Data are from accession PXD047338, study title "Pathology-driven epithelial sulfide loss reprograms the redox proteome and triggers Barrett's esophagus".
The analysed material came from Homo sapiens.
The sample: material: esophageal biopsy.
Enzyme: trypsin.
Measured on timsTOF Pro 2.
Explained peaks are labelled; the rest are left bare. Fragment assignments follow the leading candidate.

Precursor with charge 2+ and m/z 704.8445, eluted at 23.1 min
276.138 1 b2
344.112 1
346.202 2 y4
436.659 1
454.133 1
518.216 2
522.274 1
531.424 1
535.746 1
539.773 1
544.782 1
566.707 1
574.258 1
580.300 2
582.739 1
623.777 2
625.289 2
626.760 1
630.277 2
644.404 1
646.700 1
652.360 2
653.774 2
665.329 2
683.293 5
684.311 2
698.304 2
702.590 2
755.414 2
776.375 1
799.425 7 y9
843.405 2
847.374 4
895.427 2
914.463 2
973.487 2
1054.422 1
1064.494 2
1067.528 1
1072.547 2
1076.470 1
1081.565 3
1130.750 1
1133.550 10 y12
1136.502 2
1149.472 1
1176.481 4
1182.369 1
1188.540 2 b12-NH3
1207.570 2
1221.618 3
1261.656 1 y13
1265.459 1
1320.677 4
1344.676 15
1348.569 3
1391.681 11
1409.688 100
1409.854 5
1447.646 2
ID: M[+15.9949]KGYNPAEVGAAGK - 90%
Cleavages seen: 4 of 13 | Order taken from the database: G3-N5, P6-G10, A11-K14